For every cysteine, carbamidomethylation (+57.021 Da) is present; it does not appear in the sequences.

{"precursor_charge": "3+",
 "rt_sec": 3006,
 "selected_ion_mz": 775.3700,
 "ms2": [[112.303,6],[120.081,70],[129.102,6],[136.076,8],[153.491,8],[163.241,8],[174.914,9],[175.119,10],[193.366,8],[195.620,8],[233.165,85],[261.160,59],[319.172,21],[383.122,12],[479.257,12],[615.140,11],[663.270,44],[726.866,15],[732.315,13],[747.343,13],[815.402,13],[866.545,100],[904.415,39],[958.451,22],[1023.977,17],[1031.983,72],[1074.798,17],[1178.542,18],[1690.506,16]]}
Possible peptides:
1. IFFSDIHFGNIQQINDDGSR at M+1 | high
Modifications: none
Theoretical neutral mass: 2322.1029 Da
Protein: Prolow-density lipoprotein receptor-related protein 1 (LRP1, Q07954)
Precursor neutral mass: 2323.088 Da (M+1 peak)
Matched peaks: 233.165 a2 | 1031.983 y18++ | 120.081 immonium F | 261.160 b2 | 663.270 y6 | 904.415 y8 | 958.451 y17++ | 319.172 y3 | 175.119 y1

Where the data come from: Origin (species): Homo sapiens. Proteins were proteolysed with trypsin. Ion dissociation was performed by HCD.